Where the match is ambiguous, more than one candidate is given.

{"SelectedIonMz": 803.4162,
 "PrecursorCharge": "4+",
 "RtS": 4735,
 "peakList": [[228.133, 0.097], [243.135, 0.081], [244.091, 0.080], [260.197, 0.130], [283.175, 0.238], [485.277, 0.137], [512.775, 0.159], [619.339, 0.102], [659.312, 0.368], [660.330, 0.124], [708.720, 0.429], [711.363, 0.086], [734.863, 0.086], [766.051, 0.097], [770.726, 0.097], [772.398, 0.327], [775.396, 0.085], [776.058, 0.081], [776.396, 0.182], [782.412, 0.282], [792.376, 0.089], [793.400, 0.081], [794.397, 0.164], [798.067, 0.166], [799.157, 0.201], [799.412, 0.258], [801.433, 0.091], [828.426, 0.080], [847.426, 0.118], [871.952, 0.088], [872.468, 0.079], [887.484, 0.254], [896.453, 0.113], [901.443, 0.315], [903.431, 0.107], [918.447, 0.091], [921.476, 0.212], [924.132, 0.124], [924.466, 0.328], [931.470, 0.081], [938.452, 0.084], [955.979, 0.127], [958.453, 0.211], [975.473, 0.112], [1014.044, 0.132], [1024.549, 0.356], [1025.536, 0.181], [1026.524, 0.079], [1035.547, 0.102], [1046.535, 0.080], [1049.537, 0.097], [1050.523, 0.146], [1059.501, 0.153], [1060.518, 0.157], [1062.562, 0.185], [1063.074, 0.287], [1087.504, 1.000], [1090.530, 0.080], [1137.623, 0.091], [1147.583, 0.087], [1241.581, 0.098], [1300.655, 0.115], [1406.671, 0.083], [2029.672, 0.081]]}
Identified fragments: 228.133: int NL, 243.135: int LE, 260.197: y2, 283.175: int PGK, 512.775: y8^2+, 659.312: b5, 708.720: y18^3+, 734.863: b13^2+, 772.398: b6, 775.396: b20^3+, 799.157: precursor-NH3^4+, 799.412: precursor-NH3^4+ isotope, 871.952: y14^2+, 887.484: y7, 896.453: b23^3+, 901.443: b7, 921.476: y15^2+, 955.979: b17^2+, 958.453: b8, 1014.044: y17^2+, 1024.549: y8, 1059.501: a9, 1062.562: y18^2+, 1087.504: b9, 1137.623: y9, 1241.581: b11
Peptide: (-17.03)-QRDYILEGEPGKVSNLQYLHSYLTYIK 99%
Modifications: cyclisation to pyroglutamate on the N-terminus; Chemical formula: C148H224N36O44; Precursor error: -1.3 ppm; Share of listed intensity explained: 56%; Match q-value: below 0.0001; From protein: Signal recognition particle subunit SRP68 (SRP68, Q9UHB9); Protein positions: 361-387; Protein's organism: Homo sapiens; Measured neutral mass: 3209.636 Da; Order not fixed by the main ion series: Q1-I5, S14-Q17, S21-L23, T24-Y25, I26-K27

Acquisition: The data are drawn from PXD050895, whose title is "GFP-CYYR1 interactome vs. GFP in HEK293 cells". Derived from Homo sapiens. Sample details: strain: HEK293; material: cell lysate; extract: GFP-Trap affinity pull-down. Protein digestion was performed with trypsin. Setup: Q Exactive HF-X, HCD.